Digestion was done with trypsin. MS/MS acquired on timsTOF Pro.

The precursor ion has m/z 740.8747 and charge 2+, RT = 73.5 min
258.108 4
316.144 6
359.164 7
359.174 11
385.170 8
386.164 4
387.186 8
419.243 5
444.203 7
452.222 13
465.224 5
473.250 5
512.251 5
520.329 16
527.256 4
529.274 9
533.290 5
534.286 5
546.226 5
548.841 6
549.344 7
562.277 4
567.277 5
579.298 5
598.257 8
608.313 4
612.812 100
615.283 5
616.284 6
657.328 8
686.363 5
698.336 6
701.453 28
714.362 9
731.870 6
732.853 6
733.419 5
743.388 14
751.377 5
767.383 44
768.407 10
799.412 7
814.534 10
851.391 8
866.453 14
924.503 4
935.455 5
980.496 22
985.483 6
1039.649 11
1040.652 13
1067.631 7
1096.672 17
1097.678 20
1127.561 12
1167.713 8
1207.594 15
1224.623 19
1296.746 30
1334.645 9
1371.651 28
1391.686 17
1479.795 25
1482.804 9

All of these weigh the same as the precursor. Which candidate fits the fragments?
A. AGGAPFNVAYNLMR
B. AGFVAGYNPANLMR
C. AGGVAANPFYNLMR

Best fit: A

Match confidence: 0.99
Ion assignments: 359.174 [internal-NLM] | 419.243 [y3] | 529.274 [internal-PFNVA] | 533.290 [y4] | 598.257 [b7-NH3] | 612.812 [y10^2+] | 615.283 [b7] | 686.363 [a8] | 714.362 [b8] | 731.870 [p-H2O^2+] | 767.383 [y6] | 866.453 [y7] | 980.496 [y8] | 1127.561 [y9] | 1207.594 [y10-NH3] | 1224.623 [y10]